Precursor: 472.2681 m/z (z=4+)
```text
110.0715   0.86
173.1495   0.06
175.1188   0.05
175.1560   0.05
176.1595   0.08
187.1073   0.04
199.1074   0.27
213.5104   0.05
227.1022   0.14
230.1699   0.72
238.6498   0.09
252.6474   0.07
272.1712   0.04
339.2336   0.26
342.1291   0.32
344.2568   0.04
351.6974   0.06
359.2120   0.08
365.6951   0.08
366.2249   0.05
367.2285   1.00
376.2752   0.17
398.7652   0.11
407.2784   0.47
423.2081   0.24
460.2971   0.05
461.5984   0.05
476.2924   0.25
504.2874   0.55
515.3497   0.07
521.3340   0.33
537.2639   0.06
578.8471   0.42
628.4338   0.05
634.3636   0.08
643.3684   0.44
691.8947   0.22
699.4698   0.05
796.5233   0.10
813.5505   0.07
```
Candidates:
#1 [TMT6plex]-HHPEDVEPALRK[TMT6plex] [almost certain]
PTMs: a TMT 6/10/11-plex tag on the N-terminus and a TMT 6/10/11-plex tag on K12 | Elemental formula: C78[13C]8H138N22[15N]2O23 | Monoisotopic mass: 1885.0576 Da | Mass error: -7.6 ppm | Precursor neutral mass: 1885.043 Da | Residues the ladder does not order: V6-E7, P8-R11
Assigned peaks:
110.0715	immonium H
199.1074	int PE-CO
227.1022	int PE
230.1699	tag ion
252.6474	b2^2
339.2336	a1
342.1291	int PED
365.6951	b4^2
367.2285	b1
376.2752	y1
398.7652	y5-NH3^2
407.2784	y5^2
423.2081	b5^2
461.5984	y10^3
476.2924	a2
504.2874	b2
515.3497	y2-NH3
521.3340	y7^2
537.2639	b7^2
578.8471	y8^2
628.4338	y3-NH3
634.3636	y9-H2O^2
643.3684	y9^2
691.8947	y10^2
699.4698	y4-NH3
796.5233	y5-NH3
813.5505	y5

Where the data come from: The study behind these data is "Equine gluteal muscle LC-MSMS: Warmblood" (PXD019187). This one is from Equus caballus. Sample details: strain: Warmblood; material: gluteus medius muscle; mixed groups: myofibrillar myopathy and control horses in one TMT10 set; extract: RIPA buffer protein extract, tryptic peptides. Protein cleavage by trypsin. The spectra were recorded on Q Exactive HF.